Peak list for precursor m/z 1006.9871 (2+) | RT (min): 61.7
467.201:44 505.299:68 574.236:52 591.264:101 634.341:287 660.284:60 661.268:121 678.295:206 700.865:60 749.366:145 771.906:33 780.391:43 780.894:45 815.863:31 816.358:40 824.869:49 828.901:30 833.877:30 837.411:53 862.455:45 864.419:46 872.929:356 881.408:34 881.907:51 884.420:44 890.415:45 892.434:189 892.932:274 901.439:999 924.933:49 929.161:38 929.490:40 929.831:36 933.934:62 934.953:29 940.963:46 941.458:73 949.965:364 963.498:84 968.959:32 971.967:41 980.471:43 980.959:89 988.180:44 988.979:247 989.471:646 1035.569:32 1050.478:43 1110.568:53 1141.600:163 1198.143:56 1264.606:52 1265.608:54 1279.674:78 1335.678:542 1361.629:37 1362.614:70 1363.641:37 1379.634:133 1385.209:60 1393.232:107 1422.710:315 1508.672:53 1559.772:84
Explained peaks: 505.299 is y5, 634.341 is y6, 749.366 is y7, 862.455 is y8, 963.498 is y9, 1110.568 is y10, 1335.678 is y12, 1422.710 is y13, 1559.772 is y14, 780.391 is y14 2+, 837.411 is y15 2+, 872.929 is y16 2+, 901.439 is y17 2+, 949.965 is y18 2+, 591.264 is b6, 678.295 is b7, 1050.478 is b10, 1264.606 is b12, 1379.634 is b13, 1508.672 is b14, 833.877 is b16 2+, 890.415 is b17 2+, 933.934 is b18 2+, 828.901 is y15-NH3 2+, 864.419 is y16-NH3 2+, 892.434 is y17-H2O 2+, 892.932 is y17-NH3 2+, 940.963 is y18-H2O 2+, 941.458 is y18-NH3 2+, 574.236 is b6-NH3, 660.284 is b7-H2O, 661.268 is b7-NH3, 1361.629 is b13-H2O, 1362.614 is b13-NH3, 824.869 is b16-H2O 2+, 881.408 is b17-H2O 2+, 881.907 is b17-NH3 2+, 924.933 is b18-H2O 2+, 780.894 is y14 2+ 13C, 1265.608 is b12 13C
Peptide candidates: {"NPGANHSPQFTIDESALSK": 0.99}
Modified residues: none | Calculated mass: 2011.9599 Da | Precursor mass error: -0.1 ppm | Intensity explained: 72% | Backbone bonds with an ion: 16 of 18 | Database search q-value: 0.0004

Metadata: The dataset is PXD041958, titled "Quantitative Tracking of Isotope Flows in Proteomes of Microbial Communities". Sample conditions: organism: acid mine drainage microbial community; material: biofilm; time: time point 0; setting: laboratory bioreactor, 40 °C, aerobic. Digestion was done with trypsin. Fragment spectra were generated by CID and measured on LTQ Orbitrap Velos.